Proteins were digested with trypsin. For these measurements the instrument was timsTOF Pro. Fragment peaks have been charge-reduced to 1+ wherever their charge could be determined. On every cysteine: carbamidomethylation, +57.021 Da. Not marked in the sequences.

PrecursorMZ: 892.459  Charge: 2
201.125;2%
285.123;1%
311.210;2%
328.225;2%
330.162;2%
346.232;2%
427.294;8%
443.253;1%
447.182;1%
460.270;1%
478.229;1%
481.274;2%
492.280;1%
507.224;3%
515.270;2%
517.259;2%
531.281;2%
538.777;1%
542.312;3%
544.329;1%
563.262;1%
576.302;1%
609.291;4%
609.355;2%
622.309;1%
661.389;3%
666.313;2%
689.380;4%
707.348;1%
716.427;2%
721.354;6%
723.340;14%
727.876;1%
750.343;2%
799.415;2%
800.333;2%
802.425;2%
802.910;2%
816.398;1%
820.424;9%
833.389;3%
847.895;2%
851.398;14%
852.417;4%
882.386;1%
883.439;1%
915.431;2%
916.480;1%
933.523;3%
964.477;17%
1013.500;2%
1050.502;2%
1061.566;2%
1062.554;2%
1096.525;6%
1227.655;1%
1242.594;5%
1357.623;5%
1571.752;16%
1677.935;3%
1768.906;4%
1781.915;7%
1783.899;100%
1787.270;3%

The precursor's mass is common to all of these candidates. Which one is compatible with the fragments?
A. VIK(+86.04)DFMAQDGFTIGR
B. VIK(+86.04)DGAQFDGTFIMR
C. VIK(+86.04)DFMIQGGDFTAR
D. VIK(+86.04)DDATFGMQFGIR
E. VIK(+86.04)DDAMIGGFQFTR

C, namely VIK(+86.04)DFMIQGGDFTAR. Series b and y, matched ions: 8 for A, 5 for B, 15 for C, 6 for D and 6 for E.

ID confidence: good
Peak labels: p+ 1783.899, y9+ 964.477, y13+ 1571.752, y8+ 851.398, y7+ 723.340, b6+ 820.424, b3+ 427.294, y12+ 1357.623, y11+ 1242.594, y5+ 609.291, b5+ 689.380, b4+ 542.312, a5+ 661.389, b7+ 933.523, int(DFMI) 507.224, y8-H2O+ 833.389, y6+ 666.313, b6-H2O+ 802.425, b8+ 1061.566, b8++ 531.281, p-H2O++ 883.439, b7-NH3+ 916.480